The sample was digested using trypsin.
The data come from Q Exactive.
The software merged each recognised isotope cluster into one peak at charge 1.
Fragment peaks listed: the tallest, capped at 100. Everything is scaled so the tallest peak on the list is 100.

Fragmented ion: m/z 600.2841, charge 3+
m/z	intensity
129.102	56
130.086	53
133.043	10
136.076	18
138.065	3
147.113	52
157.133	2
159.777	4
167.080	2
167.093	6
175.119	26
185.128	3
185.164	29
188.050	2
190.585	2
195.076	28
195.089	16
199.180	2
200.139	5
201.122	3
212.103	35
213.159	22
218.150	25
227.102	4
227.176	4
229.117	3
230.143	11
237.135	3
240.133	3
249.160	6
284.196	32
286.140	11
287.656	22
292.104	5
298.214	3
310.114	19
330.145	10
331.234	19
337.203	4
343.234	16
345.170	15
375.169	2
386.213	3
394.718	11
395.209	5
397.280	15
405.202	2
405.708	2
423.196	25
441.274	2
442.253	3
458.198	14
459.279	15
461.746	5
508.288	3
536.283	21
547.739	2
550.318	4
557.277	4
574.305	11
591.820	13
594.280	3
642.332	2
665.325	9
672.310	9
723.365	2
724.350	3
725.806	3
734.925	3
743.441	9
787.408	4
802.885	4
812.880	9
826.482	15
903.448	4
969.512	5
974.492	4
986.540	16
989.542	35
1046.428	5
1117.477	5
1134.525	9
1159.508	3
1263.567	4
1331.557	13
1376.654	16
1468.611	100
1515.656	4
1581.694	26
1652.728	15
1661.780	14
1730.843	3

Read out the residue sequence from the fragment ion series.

Precursor m/z 600.2841, charge 3+, neutral mass 1797.830 Da.

y ions: C-terminus first, starting mass water plus a proton (19.018):
y1 147.113: +128.095 = K
y2 218.150: +71.037 = A
y3 331.234: +113.084 = L/I
y(n) 903.448: +572.214 = a stretch of undetermined residues
y(n) 974.492: +71.044 = A
y(n) 1134.525: +160.033 = C(+57.02)
y(n) 1263.567: +129.042 = E
y(n) 1376.654: +113.087 = L/I
y(n) 1661.780: +285.126 = a gap (could be E + R, in either order)
What is left from the last y ion to MH+: 137.06 = H

For the b series, read from the N-terminus and start from a proton (1.007):
b2 195.089: +194.082 = a gap (could be G + H, in either order)
b3 310.114: +115.025 = D
b4 423.196: +113.082 = L/I
b5 536.283: +113.087 = L/I
b6 665.325: +129.042 = E
b(n) 1468.611: +803.286 = a stretch of undetermined residues
b(n) 1581.694: +113.083 = L/I
b(n) 1652.728: +71.034 = A
How far from the last b ion to MH+ minus water? 128.10 = K

From b 195.089, y 1661.780 and the neutral mass: 57.02 = G

These singly charged ions give only part of the sequence: HGDLLEC[Carbamidomethyl]A(572.214 Da)LAK. Each L may be isoleucine.

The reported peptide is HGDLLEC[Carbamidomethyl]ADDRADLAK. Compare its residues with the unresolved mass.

572.214: DDRAD, 572.219 by calculation
Calculated mass 1797.832 Da; observed 1797.830 Da.

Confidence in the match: 0.99
Peak identities:
129.102,y1-H2O
130.086,y1-NH3
133.043,Imm-C(cam)
147.113,y1
157.133,internal LA-CO
167.093,a2
185.128,internal LA
195.089,b2
199.180,internal LL-CO
200.139,y2-H2O
201.122,y2-NH3
212.103,b4++
218.150,y2
227.176,internal LL
229.117,internal DL
286.140,internal GDL
292.104,b3-H2O
310.114,b3
331.234,y3
337.203,y6++
394.718,y7++
423.196,b4
458.198,internal ADDR
508.288,a5
536.283,b5
594.280,parent-H2O+++
665.325,b6
725.806,b13-H2O++
802.885,y14++
903.448,y8
974.492,y9
1134.525,y10
1263.567,y11
1376.654,y12
1468.611,b13
1581.694,b14
1652.728,b15
1661.780,y15